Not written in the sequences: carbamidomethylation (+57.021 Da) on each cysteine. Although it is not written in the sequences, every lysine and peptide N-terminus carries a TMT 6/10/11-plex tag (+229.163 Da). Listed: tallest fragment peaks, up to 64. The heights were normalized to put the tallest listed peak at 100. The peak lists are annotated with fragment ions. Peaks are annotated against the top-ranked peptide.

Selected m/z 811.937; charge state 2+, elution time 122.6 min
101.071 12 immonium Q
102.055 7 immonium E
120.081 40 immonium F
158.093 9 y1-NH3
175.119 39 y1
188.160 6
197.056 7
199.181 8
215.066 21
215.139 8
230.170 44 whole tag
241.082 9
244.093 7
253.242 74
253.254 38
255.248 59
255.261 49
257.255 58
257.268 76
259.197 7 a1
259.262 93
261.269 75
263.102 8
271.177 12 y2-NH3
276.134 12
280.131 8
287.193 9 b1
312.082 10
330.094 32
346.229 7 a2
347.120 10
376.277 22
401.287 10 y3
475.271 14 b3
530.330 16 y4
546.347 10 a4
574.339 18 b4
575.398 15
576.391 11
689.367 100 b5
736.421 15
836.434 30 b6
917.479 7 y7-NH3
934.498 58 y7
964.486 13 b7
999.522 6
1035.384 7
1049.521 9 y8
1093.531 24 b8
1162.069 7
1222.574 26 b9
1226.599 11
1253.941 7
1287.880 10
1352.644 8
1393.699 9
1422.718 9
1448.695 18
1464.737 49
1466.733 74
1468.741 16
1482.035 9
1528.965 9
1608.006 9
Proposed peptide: GSTVDFQEELIR
ID confidence: very strong
Modifications: only the fixed ones
Molecular formula: C68[13C]4H116N17[15N]O24
Monoisotopic mass: 1621.8514 Da
Share of listed intensity explained: 34%
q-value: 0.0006
Organism: Mytilus galloprovincialis
Observed mass: 1621.859 Da
Order not fixed by the main ion series: S2-T3

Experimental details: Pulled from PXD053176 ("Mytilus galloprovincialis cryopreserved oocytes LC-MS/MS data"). The sample comes from Mytilus galloprovincialis. The study tests how two cryoprotectants, dimethyl sulfoxide and ethylene glycol, affect Mediterranean mussel oocytes, either alone with flash freezing or followed by monitored slow freezing, against seawater controls. Oocytes from four females were split into five treatments. The 20 samples were TMT-labelled and pooled, so each run holds a mix of conditions. Sample details: material: oocytes; multiplexed conditions: seawater control, DMSO 1.5 M, ethylene glycol 1.5 M, each cryoprotectant with flash freezing or monitored slow freezing; fraction: 2. Peptides were produced with trypsin as the protease. These spectra were measured on LTQ Orbitrap Elite.